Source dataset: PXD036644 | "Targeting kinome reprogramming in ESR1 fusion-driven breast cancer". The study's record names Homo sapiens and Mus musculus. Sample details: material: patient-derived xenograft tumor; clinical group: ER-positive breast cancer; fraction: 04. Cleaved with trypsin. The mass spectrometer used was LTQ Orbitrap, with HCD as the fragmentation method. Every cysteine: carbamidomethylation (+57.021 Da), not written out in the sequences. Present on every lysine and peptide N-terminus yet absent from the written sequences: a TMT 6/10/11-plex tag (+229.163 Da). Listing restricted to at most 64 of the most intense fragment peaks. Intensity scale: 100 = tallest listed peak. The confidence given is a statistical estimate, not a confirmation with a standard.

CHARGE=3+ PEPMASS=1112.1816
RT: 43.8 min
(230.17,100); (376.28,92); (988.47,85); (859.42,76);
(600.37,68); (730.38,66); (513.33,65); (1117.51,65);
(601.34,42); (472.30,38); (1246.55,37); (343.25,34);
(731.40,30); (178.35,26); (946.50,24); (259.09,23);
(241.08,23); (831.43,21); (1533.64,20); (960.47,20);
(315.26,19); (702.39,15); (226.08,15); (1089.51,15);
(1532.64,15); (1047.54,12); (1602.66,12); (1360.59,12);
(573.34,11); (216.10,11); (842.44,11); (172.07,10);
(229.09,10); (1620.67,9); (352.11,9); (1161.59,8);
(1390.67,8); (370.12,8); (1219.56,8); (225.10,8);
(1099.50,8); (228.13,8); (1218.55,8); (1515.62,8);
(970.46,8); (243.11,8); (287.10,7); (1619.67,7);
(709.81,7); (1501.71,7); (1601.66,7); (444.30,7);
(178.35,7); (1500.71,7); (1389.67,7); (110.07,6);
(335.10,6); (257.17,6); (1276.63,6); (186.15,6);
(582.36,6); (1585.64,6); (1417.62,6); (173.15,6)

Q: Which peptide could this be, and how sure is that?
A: IEEEEEEENGDSVVQNNNTSQMSHK
Confidence in the match: confident, 99%

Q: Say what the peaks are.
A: {"imm H": 110.07, "internal-NG": 172.07, "internal-NT": 216.10, "internal-SH": 225.10, "internal-VQ": 228.13, "internal-NN": 229.09, "tag ion": 230.17, "internal-EE-H2O": 241.08, "internal-QN": 243.11, "y2^2": 257.17, "internal-EE": 259.09, "internal-NGD": 287.10, "a1": 315.26, "b1": 343.25, "y1": 376.28, "a2": 444.30, "b2": 472.30, "y2": 513.33, "a3": 573.34, "y3-H2O": 582.36, "y3": 600.37, "b3": 601.34, "a4": 702.39, "b4": 730.38, "y4": 731.40, "a5": 831.43, "y5-NH3": 842.44, "b5": 859.42, "y6": 946.50, "a6": 960.47, "b6-H2O": 970.46, "b6": 988.47, "y7": 1047.54, "a7": 1089.51, "b7-H2O": 1099.50, "b7": 1117.51, "y8": 1161.59, "a8": 1218.55, "a8+i": 1219.56, "b8": 1246.55, "b9": 1360.59, "y10": 1389.67, "y10+i": 1390.67, "b10": 1417.62, "y11-NH3": 1500.71, "y11-NH3+i": 1501.71, "b11-NH3": 1515.62, "b11": 1532.64, "b11+i": 1533.64, "b12-H2O": 1601.66, "b12-H2O+i": 1602.66, "b12": 1619.67, "b12+i": 1620.67}

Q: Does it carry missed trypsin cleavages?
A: None.